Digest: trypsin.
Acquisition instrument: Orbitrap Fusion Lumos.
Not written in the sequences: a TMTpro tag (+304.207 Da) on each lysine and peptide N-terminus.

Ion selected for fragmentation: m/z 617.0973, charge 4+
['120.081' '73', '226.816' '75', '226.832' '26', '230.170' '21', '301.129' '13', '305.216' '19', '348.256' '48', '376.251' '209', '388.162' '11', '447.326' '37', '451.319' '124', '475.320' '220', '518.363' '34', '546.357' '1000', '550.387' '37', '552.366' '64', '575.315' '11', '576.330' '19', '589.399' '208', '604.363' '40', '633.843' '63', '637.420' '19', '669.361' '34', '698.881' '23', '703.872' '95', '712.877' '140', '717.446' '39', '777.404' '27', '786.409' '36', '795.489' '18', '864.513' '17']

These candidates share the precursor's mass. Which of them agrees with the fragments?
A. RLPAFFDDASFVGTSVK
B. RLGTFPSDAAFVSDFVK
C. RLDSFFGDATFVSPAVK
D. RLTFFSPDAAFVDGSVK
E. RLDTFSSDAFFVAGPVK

RLPAFFDDASFVGTSVK, choice A. b and y ions with a match: 9 for A, 2 for B, 2 for C, 3 for D and 2 for E.

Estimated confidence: 99%
Fragment assignments:
120.08: immonium F
305.22: cleaved tag
451.32: y1
550.39: y2
576.33: b7²⁺
633.84: b8²⁺
637.42: y3
669.36: b9²⁺
703.87: b10-H2O²⁺
712.88: b10²⁺
777.40: b11-H2O²⁺
786.41: b11²⁺
795.49: y5